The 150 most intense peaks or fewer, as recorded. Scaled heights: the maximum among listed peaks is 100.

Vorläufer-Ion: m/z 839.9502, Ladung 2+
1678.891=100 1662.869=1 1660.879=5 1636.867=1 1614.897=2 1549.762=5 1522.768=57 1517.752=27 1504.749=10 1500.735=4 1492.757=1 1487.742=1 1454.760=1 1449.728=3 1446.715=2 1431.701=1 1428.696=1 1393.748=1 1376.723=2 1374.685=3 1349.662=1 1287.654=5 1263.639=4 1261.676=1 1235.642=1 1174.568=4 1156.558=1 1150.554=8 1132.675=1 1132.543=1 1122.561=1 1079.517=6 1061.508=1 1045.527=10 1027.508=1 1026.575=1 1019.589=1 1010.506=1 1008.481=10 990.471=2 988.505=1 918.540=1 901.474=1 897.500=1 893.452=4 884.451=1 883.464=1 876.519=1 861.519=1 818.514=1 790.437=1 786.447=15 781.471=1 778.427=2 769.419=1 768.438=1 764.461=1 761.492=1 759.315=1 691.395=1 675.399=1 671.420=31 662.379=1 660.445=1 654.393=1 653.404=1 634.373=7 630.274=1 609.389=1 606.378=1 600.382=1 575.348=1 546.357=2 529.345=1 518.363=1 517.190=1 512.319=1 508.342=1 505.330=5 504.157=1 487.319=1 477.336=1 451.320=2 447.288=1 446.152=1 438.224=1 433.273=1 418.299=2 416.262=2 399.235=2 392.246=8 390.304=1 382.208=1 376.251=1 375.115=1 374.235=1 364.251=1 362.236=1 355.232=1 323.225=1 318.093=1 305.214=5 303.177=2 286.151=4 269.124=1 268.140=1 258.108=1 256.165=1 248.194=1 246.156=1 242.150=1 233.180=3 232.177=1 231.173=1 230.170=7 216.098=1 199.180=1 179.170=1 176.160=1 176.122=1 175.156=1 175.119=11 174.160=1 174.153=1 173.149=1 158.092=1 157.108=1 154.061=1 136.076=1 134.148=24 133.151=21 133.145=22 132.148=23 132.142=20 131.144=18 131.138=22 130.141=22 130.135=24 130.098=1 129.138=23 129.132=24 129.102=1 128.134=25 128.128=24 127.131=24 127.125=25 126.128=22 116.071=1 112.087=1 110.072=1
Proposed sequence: [+304.2071]-SLEGSDDAALLQR
P(correct): 0.99
Could also be: nothing close
Monoisotopic mass: 1677.8858 Da | Bonds covered: 12 of 12 | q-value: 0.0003 | Source protein: Dystrophin-like (LOC103067136, A0A9F2RDY5) | Protein positions: 36-48 | Stretches of unproven order: none
Assigned peaks:
ion	m/z
prec	1678.89
y6	671.42
reporter	128.13
reporter	127.13
reporter	130.14
reporter	128.13
reporter	127.13
reporter	129.13
reporter	134.15
reporter	129.14
reporter	132.15
reporter	130.14
reporter	133.15
reporter	131.14
reporter	126.13
reporter	133.15
reporter	132.14
reporter	131.14
y7	786.45
y1	175.12
b7	1008.48
y10	1045.53
b1	392.25
b9	1150.55
b3	634.37
b8	1079.52
intact tag	305.21
b2	505.33
y12	1287.65
b6	893.45
b10	1263.64
y11	1174.57
y2-NH3	286.15
y3-NH3	399.24
y3	416.26
b5	778.43
b7-H2O	990.47
y2	303.18
b11	1376.72
b4	691.40
y4	529.35
a1	364.25
y5	600.38
y9	988.51
a2	477.34
y1-NH3	158.09
y8	901.47
y11-H2O	1156.56
a3	606.38
b2-H2O	487.32
R-NH3 immonium	112.09
b12-NH3	1487.74
b8-H2O	1061.51
y7-NH3	769.42
y4-NH3	512.32
y10-H2O	1027.51
a9	1122.56
y1-H2O	157.11
y6-NH3	654.39
GSDD internal	375.12
y1 M+1	176.12
AAL internal	256.17
a10	1235.64
DAA internal	258.11
y7-H2O	768.44
LLQ internal	355.23
y8-NH3	884.45
SDD internal	318.09
y8-H2O	883.46
b9-H2O	1132.54

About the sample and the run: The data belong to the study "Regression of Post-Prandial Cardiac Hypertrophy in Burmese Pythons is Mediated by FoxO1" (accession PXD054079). Species of origin: Python bivittatus. The sample: material: heart ventricle tissue; mixed: pooled feeding timepoints (TMT multiplex). Protease for the digest: trypsin. Acquired on Q Exactive HF-X. Fragments with a clear isotope pattern were recalculated as singly charged ions.